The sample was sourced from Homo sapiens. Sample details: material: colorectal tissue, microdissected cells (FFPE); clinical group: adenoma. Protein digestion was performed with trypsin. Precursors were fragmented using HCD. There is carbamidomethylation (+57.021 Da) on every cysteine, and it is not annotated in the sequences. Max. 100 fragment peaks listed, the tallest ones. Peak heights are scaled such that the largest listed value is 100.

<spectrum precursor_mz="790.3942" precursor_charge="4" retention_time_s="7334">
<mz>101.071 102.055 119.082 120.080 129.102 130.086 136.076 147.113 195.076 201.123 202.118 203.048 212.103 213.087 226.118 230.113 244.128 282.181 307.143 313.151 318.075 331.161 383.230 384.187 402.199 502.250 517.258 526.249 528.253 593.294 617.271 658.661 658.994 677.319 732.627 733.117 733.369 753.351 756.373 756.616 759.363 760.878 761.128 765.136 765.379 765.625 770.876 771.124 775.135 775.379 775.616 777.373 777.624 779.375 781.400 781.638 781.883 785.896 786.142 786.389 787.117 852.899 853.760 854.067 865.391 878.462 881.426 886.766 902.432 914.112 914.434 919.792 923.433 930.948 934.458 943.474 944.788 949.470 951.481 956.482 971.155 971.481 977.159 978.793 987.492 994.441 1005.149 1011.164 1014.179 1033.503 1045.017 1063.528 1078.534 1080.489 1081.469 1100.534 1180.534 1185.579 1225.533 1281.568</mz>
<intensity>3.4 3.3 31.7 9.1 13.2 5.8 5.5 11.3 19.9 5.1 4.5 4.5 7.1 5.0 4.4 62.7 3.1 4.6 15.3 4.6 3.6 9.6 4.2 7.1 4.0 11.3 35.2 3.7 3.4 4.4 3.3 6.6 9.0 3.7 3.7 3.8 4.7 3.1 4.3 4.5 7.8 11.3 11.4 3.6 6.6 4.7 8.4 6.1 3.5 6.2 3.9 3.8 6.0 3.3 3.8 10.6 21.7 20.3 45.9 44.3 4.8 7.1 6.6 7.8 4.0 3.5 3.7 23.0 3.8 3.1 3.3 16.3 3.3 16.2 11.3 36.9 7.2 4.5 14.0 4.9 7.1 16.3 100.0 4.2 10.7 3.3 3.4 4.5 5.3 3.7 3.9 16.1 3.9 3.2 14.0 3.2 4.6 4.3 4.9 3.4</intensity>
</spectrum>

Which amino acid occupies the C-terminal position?
K, lysine.

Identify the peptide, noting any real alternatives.
1) TQTAVVQRDADIGVAEAERDAGIREAECK, high, 99%

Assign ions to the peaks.
immonium Q 101.07, immonium E 102.06, y1-18 129.10, y1-17 130.09, y1 147.11, a2 202.12, b2-18 212.10, b2-17 213.09, b2 230.11, y2 307.14, b3-18 313.15, b3 331.16, b4-18 384.19, b4 402.20, y13^3+ 502.25, y9^2+ 517.26, b11^2+ 593.29, y18^3+ 658.66, y18^3+ M+1 658.99, y27^4+ 733.12, y27^4+ M+1 733.37, y28^4+ 765.14, parent-18^4+ 785.90, parent-17^4+ 786.14, parent-17^4+ M+1 786.39, y15^2+ 852.90, y24^3+ 886.77, y16^2+ 902.43, y25^3+ 919.79, y17^2+ 930.95, y26^3+ 943.47, b27^3+ 951.48, y27^3+ 977.16, y18^2+ 987.49, y9 1033.50, y19^2+ 1045.02, b20^2+ 1063.53, b11 1185.58